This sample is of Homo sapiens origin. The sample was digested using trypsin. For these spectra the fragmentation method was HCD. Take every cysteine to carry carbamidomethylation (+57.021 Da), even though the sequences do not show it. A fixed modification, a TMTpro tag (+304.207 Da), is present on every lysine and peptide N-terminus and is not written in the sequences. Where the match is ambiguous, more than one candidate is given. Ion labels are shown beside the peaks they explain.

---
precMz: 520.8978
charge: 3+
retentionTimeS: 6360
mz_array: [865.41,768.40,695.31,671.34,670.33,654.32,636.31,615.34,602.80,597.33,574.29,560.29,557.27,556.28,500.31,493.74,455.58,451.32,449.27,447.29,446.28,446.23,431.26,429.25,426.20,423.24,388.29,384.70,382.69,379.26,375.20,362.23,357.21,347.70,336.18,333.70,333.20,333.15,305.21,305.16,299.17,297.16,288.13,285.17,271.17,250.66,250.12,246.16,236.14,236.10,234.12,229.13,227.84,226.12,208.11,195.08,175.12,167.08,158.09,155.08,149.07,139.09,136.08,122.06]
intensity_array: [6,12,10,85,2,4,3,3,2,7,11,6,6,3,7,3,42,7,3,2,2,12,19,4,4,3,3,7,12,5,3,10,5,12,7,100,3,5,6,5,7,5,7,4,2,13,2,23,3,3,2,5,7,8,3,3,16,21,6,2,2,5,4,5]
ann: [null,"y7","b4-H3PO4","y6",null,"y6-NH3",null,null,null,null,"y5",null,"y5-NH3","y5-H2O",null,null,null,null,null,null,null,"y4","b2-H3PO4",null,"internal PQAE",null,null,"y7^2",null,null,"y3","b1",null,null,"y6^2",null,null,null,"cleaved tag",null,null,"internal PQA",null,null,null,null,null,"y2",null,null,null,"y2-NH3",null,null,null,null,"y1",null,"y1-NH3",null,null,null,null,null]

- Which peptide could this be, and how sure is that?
  GS(+79.97)PS(+79.97)PPQAEAR, probability 0.99

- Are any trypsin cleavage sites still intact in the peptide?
  None present.

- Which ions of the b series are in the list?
  b1.

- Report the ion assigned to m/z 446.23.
  m/z 446.23 represents y4, namely the last 4 residues (AEAR), charge 1+.

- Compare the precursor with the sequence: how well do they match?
  Using the theoretical m/z of 520.8975, one obtains an error of +0.6 ppm.